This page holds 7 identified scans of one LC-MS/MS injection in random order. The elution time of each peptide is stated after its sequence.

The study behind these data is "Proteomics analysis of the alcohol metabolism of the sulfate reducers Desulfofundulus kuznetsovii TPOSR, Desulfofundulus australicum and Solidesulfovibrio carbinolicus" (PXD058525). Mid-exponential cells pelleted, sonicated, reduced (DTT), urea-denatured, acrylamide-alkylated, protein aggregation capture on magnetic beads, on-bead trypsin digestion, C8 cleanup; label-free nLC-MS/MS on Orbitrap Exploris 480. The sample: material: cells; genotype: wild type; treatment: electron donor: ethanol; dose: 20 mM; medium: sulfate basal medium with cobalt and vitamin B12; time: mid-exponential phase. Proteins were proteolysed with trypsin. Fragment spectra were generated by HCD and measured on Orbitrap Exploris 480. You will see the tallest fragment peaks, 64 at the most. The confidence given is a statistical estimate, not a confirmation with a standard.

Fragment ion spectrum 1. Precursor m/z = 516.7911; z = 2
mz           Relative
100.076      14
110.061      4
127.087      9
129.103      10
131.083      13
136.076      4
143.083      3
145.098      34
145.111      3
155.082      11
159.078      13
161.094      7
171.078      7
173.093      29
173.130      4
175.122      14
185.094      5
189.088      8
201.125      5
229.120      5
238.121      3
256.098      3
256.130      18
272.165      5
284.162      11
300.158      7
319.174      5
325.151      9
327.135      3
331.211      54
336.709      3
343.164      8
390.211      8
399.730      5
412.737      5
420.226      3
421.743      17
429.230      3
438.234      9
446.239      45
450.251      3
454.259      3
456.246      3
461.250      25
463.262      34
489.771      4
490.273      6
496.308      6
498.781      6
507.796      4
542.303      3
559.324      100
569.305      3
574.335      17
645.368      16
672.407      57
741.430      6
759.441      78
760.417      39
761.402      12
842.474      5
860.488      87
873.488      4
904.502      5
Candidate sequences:
1. ATTSLLDGVR	99%
Identified fragments: y1 175.122, y3 331.211, y4 446.239, y5 559.324, y6 672.407, y6++ 336.709, y7 759.441, y8 860.488, b2 173.093, y7-H2O 741.430, y8-H2O 842.474, y8-H2O++ 421.743, b2-H2O 155.082, b3-H2O 256.130, b4-H2O 343.164, b5-H2O 456.246, a2 145.098, internal TS-CO 161.094, internal TS-H2O 171.078, internal SL-CO 173.130, internal TS 189.088, internal SL 201.125, internal LD 229.120
Likely co-fragmented peptide: SALDALAASGR, charge 2, m/z 516.28; its peaks: b2 159.078, b3 272.165, y3 319.174, y4 390.211, y5 461.250, y6 574.335, y7 645.368, y9 873.488
RT: 22.1 min

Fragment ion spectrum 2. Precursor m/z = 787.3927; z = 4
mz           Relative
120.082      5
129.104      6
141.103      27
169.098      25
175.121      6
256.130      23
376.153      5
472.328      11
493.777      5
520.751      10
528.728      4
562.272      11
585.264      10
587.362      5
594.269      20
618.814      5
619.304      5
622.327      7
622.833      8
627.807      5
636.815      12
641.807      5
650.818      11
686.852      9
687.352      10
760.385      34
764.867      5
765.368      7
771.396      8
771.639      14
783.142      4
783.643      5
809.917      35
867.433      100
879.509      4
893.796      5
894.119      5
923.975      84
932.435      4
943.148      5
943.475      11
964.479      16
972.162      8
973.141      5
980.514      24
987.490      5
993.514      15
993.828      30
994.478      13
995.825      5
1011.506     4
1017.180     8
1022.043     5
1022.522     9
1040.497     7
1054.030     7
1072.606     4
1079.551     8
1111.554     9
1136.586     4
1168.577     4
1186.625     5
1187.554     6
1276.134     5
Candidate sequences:
1. PASPDKDTLDM[Oxidation]LLDVFEQEQRDDLIAR	99%
Identified fragments: y1 175.121, y4 472.328, y5 587.362, y8++ 493.777, y10++ 622.327, y11++ 686.852, y12++ 760.385, y13++ 809.917, y14++ 867.433, y15++ 923.975, y16++ 980.514, y17++ 1054.030, y18++ 1111.554, y21++ 1276.134, y22+++ 893.796, y24+++ 964.479, y26+++ 1017.180, b2 169.098, b3 256.130, b10 1040.497, b10++ 520.751, b11++ 594.269, b12++ 650.818, b14++ 764.867, y17-CH4SO++ 1022.043, y18-CH4SO++ 1079.551, b11-H2O++ 585.264, b12-H2O++ 641.807, a2 141.103, precursor-CH4SO++++ 771.396, precursor-NH3++++ 783.142, immonium F 120.082, y10++ M+1 622.833, y11++ M+1 687.352, b14++ M+1 765.368
RT: 44.1 min

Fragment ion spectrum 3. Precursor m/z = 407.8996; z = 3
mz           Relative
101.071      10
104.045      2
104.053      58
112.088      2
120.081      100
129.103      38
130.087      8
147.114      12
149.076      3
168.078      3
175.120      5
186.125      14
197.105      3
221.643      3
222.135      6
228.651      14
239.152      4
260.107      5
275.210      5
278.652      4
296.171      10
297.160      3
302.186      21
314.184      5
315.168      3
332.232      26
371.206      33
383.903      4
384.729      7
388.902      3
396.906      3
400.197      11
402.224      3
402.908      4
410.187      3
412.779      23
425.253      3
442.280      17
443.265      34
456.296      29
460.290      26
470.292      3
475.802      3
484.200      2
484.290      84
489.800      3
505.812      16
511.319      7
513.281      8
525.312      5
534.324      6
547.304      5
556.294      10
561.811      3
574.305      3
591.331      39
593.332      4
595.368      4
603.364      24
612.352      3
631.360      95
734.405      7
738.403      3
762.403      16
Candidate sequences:
1. VRDLFMQGKK	99%
Identified fragments: y1 147.114, y2 275.210, y3 332.232, y4 460.290, y5 591.331, y5++ 296.171, y6 738.403, y9++ 561.811, b3 371.206, b4 484.290, b5 631.360, b6 762.403, y1-H2O 129.103, y1-NH3 130.087, y4-H2O 442.280, y4-NH3 443.265, y4-NH3++ 222.135, y5-NH3 574.305, b2-NH3 239.152, a5 603.364, a6 734.405, precursor-NH3+++ 402.224, internal GK 186.125, internal MQ 260.107, internal QGK 314.184, immonium Q 101.071, immonium M 104.053, immonium R-NH3 112.088, immonium F 120.081
Likely co-fragmented peptide: GRADLVRPLAR, charge 3, m/z 408.59; its peaks: y1 175.120, b4 400.197, y4 456.296, b5 513.281, b6 612.352
RT: 11.6 min

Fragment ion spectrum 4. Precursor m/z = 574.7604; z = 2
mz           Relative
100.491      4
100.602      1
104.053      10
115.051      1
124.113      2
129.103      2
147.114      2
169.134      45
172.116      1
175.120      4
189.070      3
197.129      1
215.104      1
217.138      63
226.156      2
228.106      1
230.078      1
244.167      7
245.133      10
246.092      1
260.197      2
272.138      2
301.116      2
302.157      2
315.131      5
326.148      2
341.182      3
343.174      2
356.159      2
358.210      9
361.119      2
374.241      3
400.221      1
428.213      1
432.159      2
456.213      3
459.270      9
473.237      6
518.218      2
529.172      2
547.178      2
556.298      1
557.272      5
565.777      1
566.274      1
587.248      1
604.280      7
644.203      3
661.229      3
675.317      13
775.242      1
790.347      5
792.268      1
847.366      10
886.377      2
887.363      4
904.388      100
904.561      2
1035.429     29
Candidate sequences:
1. IMGGDAMDNPK	99%
Identified fragments: y1 147.114, y2 244.167, y3 358.210, y4 473.237, y5 604.280, y6 675.317, y7 790.347, y8 847.366, y9 904.388, y10 1035.429, y10++ 518.218, b2 245.133, b3 302.157, y1-H2O 129.103, y2-H2O 226.156, y3-NH3 341.182, y4-NH3 456.213, y5-NH3 587.248, y9-H2O 886.377, y9-NH3 887.363, a2 217.138, internal GG 115.051, internal MG 189.070, internal DN 230.078, internal MGG 246.092, internal GGDA 301.116, internal MDN 361.119, internal AMDN 432.159, immonium M 104.053
RT: 13.1 min

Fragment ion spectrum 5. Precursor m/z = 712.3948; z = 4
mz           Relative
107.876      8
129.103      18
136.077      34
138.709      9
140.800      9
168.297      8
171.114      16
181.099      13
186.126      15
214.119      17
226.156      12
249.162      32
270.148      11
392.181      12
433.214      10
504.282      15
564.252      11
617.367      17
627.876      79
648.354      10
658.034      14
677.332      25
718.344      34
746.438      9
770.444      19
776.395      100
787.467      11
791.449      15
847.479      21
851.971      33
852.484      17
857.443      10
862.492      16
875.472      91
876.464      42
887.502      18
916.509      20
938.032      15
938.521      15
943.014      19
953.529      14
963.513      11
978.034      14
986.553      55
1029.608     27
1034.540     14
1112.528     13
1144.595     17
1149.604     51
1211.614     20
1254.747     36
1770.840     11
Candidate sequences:
1. ERYDLVVPTAYLGDPKIEAVLETVR	99%
Identified fragments: y4 504.282, y5 617.367, y7 787.467, y8 916.509, y9 1029.608, y11 1254.747, y11++ 627.876, y14++ 770.444, y15++ 851.971, y16++ 887.502, y17++ 938.032, y18++ 986.553, y18+++ 658.034, b4 564.252, b5 677.332, b6 776.395, b7 875.472, b10 1144.595, y18-NH3++ 978.034, b7-H2O 857.443, a7 847.479, internal LG 171.114, internal PK 226.156, internal PTA 270.148, internal YDL 392.181, internal PTAY 433.214, immonium Y 136.077
RT: 40.2 min

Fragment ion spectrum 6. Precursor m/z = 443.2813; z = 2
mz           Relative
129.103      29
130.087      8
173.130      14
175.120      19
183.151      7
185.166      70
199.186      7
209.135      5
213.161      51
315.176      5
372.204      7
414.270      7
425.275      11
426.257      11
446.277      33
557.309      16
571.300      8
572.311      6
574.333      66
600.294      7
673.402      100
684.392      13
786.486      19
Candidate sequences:
1. VLVQGLTR	99%
Identified fragments: y1 175.120, y4 446.277, y5 574.333, y6 673.402, y7 786.486, b2 213.161, y5-NH3 557.309, a2 185.166
RT: 18.1 min

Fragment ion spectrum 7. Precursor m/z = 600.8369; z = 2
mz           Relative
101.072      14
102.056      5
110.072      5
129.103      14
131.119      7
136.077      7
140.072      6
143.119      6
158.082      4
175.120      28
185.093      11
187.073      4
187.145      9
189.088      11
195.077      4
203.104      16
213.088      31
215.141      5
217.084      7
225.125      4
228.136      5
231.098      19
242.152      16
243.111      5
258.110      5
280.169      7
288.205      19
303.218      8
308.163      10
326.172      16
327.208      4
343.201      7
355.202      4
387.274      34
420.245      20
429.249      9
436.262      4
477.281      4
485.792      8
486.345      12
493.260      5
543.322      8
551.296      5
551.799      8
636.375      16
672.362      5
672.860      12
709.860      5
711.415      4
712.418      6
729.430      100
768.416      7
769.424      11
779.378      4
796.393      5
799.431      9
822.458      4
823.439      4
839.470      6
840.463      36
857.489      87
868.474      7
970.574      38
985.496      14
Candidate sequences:
1. ETLQENVVLR	99%
Identified fragments: y1 175.120, y2 288.205, y3 387.274, y4 486.345, y6 729.430, y7 857.489, y7++ 429.249, y8 970.574, y8++ 485.792, b2 231.098, y6-H2O 711.415, y7-NH3 840.463, y7-H2O++ 420.245, y8-NH3++ 477.281, b2-H2O 213.088, b3-H2O 326.172, b7-H2O 796.393, a1 102.056, a2 203.104, internal TL-CO 187.145, internal TL 215.141, internal LQ 242.152, internal QE 258.110, internal TLQ 343.201, immonium Q 101.072
RT: 21.5 min